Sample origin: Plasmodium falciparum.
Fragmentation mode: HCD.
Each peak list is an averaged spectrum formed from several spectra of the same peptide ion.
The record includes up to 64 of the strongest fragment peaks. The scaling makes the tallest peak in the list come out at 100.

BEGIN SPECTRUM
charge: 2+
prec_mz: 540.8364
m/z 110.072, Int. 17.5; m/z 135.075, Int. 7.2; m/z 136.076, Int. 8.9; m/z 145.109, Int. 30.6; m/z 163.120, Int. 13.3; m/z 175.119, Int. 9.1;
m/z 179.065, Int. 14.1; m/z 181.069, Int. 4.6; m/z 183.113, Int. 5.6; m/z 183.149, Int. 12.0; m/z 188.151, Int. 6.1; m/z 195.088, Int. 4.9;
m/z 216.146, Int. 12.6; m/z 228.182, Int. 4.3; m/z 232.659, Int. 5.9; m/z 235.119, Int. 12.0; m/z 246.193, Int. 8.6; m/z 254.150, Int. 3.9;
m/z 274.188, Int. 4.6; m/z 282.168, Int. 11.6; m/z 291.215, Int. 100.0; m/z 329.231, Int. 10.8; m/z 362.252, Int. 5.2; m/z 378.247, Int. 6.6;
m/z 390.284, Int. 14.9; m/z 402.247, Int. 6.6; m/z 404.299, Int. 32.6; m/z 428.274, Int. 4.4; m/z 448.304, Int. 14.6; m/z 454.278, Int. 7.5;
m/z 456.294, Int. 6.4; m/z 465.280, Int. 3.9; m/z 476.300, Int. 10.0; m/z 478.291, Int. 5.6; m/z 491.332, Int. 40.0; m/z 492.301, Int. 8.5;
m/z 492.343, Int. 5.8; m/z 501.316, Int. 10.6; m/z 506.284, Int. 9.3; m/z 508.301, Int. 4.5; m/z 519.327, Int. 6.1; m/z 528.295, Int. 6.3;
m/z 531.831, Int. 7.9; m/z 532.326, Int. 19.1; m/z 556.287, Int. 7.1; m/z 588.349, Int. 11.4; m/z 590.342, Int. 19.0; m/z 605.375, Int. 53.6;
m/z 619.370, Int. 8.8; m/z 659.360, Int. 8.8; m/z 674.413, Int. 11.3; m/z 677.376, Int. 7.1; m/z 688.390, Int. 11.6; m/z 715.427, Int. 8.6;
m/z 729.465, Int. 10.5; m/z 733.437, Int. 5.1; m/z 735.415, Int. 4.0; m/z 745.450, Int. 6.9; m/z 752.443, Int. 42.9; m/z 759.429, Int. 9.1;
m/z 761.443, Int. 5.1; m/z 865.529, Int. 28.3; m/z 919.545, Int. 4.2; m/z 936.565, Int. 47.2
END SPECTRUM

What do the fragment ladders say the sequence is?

Since the precursor at m/z 540.8364 has charge 2+, its neutral mass is 1079.658 Da.

y series, read from the C-terminus, beginning at water plus a proton (19.018):
y1 291.215: +272.197 = K(+144.10)
y2 404.299: +113.084 = L/I
y3 491.332: +87.033 = S
y4 605.375: +114.043 = N
y5 752.443: +147.068 = F
y6 865.529: +113.086 = L/I
MH+ - last y ion: 215.14 = A with the terminal +144.10

b-ion series, N-terminus onward, starting at 1.007 (a proton):
b1 216.146: +215.139 = A with the terminal +144.10
b2 329.231: +113.085 = L/I
b3 476.300: +147.069 = F
b4 590.342: +114.042 = N
b5 677.376: +87.034 = S
The last b ion falls 385.28 short of MH+ minus water, which corresponds to a gap that could be K(+144.10) + L/I

(+144.10)-AIFNSIK(+144.10) is the matched peptide, and its calculated mass is 1079.658 Da. The steps do not tell L from I, so the letters chosen there are not shown by the ladders.

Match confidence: 99%
Identified fragments: 145.109 [cleaved tag] | 188.151 [a1+] | 216.146 [b1+] | 274.188 [y1-NH3+] | 291.215 [y1+] | 329.231 [b2+] | 404.299 [y2+] | 448.304 [a3+] | 476.300 [b3+] | 491.332 [y3+] | 492.343 [y3+ isotope] | 531.831 [precursor-H2O++] | 532.326 [precursor-NH3++] | 588.349 [y4-NH3+] | 590.342 [b4+] | 605.375 [y4+] | 659.360 [b5-H2O+] | 677.376 [b5+] | 735.415 [y5-NH3+] | 752.443 [y5+] | 865.529 [y6+]